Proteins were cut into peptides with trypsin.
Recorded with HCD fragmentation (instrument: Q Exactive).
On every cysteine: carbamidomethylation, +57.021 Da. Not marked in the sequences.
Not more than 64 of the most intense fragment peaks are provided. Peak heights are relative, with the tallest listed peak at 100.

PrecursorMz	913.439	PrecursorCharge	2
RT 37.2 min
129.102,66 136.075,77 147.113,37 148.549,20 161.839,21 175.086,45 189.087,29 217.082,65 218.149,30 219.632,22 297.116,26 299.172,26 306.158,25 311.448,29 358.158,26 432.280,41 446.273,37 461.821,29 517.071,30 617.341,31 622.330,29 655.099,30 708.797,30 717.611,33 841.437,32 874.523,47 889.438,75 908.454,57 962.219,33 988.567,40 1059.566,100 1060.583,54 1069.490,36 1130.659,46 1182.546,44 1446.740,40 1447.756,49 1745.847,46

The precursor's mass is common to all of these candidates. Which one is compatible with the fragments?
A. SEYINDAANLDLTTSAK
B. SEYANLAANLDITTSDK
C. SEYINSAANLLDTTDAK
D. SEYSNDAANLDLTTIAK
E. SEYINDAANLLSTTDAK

D, sequence SEYSNDAANLDLTTIAK. How many b and y ions does each candidate match? 4 for A, 3 for B, 4 for C, 7 for D and 4 for E.

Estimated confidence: highly likely
Annotation:
147.11  y(1)
218.15  y(2)
432.28  y(4)
874.52  y(8)
988.57  y(9)
1446.74  y(14)
217.08  b(2)
129.10  y(1)-H2O
189.09  a(2)
299.17  internal ANL
136.08  imm Y